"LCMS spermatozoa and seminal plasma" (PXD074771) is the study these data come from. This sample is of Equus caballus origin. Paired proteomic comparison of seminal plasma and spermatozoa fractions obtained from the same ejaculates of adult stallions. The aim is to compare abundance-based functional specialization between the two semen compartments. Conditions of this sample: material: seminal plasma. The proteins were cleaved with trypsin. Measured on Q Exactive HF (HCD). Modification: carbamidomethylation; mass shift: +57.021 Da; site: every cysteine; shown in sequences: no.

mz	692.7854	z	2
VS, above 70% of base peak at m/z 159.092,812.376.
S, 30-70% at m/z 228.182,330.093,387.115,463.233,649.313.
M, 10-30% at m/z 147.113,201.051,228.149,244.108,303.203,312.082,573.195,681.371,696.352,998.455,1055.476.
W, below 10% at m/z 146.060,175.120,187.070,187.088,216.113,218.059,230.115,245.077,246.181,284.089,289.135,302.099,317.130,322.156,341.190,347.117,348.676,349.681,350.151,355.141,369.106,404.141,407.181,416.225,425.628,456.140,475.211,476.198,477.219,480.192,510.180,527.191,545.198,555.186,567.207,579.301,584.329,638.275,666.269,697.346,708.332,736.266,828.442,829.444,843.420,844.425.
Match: [+27.9949]-GDEGWYWCGVK - good
Mass error: +0.6 ppm | Backbone bonds with an ion: 9 of 10 | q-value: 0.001 | Taxon: Equus caballus
Fragment matches: y6 (812.376), imm. W (159.092), b4 (387.115), b3 (330.093), y5 (649.313), y4 (463.233), y8 (1055.476), y3 (303.203), y7 (998.455), b5 (573.195), y1 (147.113), b2 (201.051), b3-H2O (312.082), int. GW (244.108), a5 (545.198), b4-H2O (369.106), a3 (302.099), int. CGV (317.130), int. GW-CO (216.113), int. WY (350.151), int. WCG (404.141), int. WY-CO (322.156), int. EG (187.070), y2 (246.181), b5-H2O (555.186), int. DE (245.077), int. WC (347.117), int. CG (218.059), int. YWC (510.180)